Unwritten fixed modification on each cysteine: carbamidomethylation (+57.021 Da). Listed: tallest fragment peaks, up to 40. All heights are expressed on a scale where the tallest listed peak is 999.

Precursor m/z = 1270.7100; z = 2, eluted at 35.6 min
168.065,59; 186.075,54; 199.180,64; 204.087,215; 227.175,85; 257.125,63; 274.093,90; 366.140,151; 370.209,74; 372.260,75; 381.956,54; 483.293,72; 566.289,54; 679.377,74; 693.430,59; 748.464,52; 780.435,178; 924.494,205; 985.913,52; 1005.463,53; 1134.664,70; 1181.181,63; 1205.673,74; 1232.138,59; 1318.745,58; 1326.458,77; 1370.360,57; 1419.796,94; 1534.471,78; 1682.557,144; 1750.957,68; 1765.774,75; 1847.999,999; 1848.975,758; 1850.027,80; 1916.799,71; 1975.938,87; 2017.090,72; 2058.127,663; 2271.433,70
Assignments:
199.180  a(2)
227.175  b(2)
257.125  int(AGQ)
370.209  int(LAGQ)
483.293  b(5)
566.289  y(4)
679.377  y(5)
693.430  b(7)
780.435  y(6)
924.494  y(16) 2+
1134.664  y(9)
1205.673  y(10)
1419.796  y(12)
1750.957  y(15)
1847.999  y(16)
2058.127  y(18)
First choice: LLAGQPLPAEMTLAQLLTLLYDR
Assignment confidence: probable, 90%
Next best: none
Mods: none
Chemical formula: C116H194N28O33S
Precursor error: -1.2 ppm
Matched intensity: 53%
Bonds covered: 10 of 22
Protein match: Dual E2 ubiquitin-conjugating enzyme/E3 ubiquitin-protein ligase BIRC6 (BIRC6, Q9NR09)
Organism: Homo sapiens
Precursor neutral mass: 2539.405 Da
Stretches of unproven order: A3-Q5, P6-L7, A9-M11, T12-L13, Q15-L17, L20-R23

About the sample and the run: Organism: Homo sapiens. Experimental condition: strain: HEK293T; material: virus-like particles; genotype: GAG-RNF41 bait. The peptides come from proteins digested with trypsin. The experiment used HCD for fragmentation.